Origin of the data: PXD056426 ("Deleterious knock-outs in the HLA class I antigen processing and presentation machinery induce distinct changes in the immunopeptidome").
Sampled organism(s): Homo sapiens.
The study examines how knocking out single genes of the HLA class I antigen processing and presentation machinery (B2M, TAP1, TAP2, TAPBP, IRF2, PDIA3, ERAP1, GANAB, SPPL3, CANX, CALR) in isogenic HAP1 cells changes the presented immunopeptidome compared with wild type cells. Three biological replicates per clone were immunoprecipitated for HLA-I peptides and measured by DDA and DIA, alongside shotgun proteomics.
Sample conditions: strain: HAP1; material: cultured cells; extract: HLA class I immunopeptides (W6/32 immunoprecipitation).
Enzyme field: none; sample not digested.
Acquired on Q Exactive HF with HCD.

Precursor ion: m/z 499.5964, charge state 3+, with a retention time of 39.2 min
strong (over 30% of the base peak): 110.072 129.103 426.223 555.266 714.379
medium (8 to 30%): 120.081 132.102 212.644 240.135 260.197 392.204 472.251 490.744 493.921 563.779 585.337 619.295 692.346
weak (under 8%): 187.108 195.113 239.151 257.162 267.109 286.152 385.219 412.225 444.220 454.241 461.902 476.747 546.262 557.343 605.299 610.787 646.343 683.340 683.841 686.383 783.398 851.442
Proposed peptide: REVSLEHEEQKL, 0.99
Modifications: none
Monoisotopic mass: 1495.7631 Da
Error: +2.9 ppm
Matched intensity: 65%
Order not fixed by the main ion series: R1-E2
Fragment matches: {"132.102": "y1", "260.197": "y2", "646.343": "y5", "783.398": "y6", "392.204": "y6^2", "286.152": "b2", "385.219": "b3", "472.251": "b4", "585.337": "b5", "714.379": "b6", "851.442": "b7", "426.223": "b7^2", "490.744": "b8^2", "555.266": "b9^2", "619.295": "b10^2", "683.340": "b11^2", "454.241": "b4-H2O", "546.262": "b9-H2O^2", "610.787": "b10-NH3^2", "557.343": "a5", "686.383": "a6", "493.921": "precursor-NH3^3", "187.108": "internal VS", "257.162": "internal QK", "267.109": "internal EH", "110.072": "imm. H", "683.841": "b11^2+i"}